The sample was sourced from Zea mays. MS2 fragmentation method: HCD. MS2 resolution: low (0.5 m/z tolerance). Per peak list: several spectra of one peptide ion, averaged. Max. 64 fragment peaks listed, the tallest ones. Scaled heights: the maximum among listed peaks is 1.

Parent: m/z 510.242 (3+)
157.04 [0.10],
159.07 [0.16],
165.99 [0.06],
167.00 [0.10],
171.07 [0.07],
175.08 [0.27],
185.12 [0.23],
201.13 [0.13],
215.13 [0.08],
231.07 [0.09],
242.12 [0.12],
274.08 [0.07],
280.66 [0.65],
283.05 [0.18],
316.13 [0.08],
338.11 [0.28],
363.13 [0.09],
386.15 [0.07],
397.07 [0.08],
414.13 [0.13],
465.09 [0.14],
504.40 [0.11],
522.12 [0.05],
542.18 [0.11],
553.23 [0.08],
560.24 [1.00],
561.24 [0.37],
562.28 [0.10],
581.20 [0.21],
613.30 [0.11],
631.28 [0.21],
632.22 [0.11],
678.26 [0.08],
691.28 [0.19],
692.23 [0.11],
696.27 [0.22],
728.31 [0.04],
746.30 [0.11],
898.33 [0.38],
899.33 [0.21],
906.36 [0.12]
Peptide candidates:
1. KSFAFDSDAPGAGMK (prob. 99%)
PTMs: none; Chemical formula: C67H101N17O22S; Share of listed intensity explained: 56%; Bonds covered: 6 of 14
Labelled peaks: 560.24: y6, 280.66: y6++, 631.28: y7, 316.13: y7++, 746.30: y8, 363.13: b3, 581.20: b5, 696.27: b6, 898.33: b8, 542.18: y6-H2O, 728.31: y8-H2O, 678.26: b6-H2O, 504.40: precursor-H2O+++, 561.24: y6 isotope, 632.22: y7 isotope, 899.33: b8 isotope